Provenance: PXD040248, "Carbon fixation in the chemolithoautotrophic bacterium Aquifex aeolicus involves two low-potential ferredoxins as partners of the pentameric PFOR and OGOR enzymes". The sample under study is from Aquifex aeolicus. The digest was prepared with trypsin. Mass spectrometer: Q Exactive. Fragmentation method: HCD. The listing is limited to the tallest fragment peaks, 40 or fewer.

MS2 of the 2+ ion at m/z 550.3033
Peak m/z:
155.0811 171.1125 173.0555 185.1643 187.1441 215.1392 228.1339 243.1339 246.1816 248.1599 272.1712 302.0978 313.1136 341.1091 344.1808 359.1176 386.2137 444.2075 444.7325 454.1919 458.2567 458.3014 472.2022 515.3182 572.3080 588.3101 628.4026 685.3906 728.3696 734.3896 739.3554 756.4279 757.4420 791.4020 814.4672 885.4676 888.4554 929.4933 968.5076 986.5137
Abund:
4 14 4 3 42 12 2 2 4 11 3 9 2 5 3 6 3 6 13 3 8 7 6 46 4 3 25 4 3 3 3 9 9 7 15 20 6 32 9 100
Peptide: TLEALNPDVK
Assignment confidence: 90%
Next best: LTEALNPDVK (10%)
PTMs: none
Elemental formula: C48H82N12O17
Theoretical neutral mass: 1098.5921 Da
Precursor error: -0.0 ppm
Cleavages seen: 6 of 9
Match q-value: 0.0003
Source protein: Molybdopterin-synthase adenylyltransferase (moeB, O67348)
Location: 93-102
Protein's organism: Aquifex aeolicus
Precursor neutral mass: 1098.592 Da
Explained peaks for the first candidate: 187.14 -> a2, 215.14 -> b2, 246.18 -> y2, 344.18 -> b3, 458.26 -> y4, 572.31 -> y5, 685.39 -> y6, 756.43 -> y7, 885.47 -> y8